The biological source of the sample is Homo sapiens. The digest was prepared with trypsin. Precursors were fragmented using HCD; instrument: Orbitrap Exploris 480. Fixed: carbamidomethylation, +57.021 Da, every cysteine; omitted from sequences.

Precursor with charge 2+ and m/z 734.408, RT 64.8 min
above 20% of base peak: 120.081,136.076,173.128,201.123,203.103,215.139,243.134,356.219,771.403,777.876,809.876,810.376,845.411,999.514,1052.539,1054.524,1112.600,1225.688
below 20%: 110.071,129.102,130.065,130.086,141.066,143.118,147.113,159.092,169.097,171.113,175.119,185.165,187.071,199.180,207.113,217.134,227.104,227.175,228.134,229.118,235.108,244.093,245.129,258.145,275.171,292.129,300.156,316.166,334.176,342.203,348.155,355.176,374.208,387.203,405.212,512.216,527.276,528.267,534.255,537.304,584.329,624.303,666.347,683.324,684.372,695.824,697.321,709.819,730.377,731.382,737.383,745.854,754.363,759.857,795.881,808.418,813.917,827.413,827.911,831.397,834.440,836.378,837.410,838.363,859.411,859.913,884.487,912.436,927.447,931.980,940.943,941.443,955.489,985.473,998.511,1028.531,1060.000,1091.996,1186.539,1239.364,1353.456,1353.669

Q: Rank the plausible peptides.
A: {"LEILDLSFNYIK": "99%"}

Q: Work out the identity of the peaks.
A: 147.113 y1; 537.304 y4; 684.372 y5; 771.403 y6; 884.487 y7; 999.514 y8; 1112.600 y9; 1225.688 y10; 243.134 b2; 356.219 b3; 584.329 b5; 129.102 y1-H2O; 130.086 y1-NH3; 1028.531 b9-NH3; 215.139 a2; 342.203 internal ILD; 512.216 internal SFNY; 120.081 imm F; 136.076 imm Y